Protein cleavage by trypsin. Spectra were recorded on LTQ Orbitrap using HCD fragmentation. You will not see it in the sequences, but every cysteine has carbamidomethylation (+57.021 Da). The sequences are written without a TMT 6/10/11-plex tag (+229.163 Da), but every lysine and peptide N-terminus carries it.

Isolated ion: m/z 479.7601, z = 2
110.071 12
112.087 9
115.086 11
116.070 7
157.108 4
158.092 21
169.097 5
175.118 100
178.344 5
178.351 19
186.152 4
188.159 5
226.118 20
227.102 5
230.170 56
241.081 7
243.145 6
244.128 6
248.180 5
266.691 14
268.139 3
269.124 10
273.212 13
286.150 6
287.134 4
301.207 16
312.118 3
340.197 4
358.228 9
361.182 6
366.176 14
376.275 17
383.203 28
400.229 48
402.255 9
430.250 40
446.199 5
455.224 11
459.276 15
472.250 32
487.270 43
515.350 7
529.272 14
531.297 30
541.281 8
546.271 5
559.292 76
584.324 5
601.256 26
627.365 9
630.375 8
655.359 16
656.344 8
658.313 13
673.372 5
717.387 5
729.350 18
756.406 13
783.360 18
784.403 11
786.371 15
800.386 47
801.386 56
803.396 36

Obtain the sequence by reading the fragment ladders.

Neutral precursor mass: 957.506 Da, from m/z 479.7601 at charge 2+.

For the y series, read from the C-terminus and start from water plus a proton (19.018):
y1 175.118: +156.100 = R
y? 472.250: +297.132 = unidentified residues
y? 658.313: +186.063 = a gap that could be W, or A + D, or E + G
Delta (MH+ - last y): 300.20 = A with the terminal +229.16

b series read N-terminus first; origin at a proton (1.007):
b1 301.207: +300.200 = A with the terminal +229.16
b2 358.228: +57.021 = G
b3 487.270: +129.042 = E
b4 584.324: +97.054 = P
b5 655.359: +71.035 = A
b6 784.403: +129.044 = E
Subtract the last b ion from the whole peptide (MH+, less water): 156.10 = R

AGEPAER, calculated mass 957.508 Da, is the peptide that was matched.

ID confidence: very strong, 99%
Ion assignments: 112.087 immonium R-NH3; 157.108 y1-H2O; 158.092 y1-NH3; 175.118 y1; 230.170 cleaved tag; 273.212 a1; 286.150 y2-H2O; 287.134 y2-NH3; 301.207 b1; 358.228 b2; 455.224 y4-NH3; 459.276 a3; 472.250 y4; 487.270 b3; 584.324 b4; 627.365 a5; 655.359 b5; 658.313 y6; 756.406 a6; 784.403 b6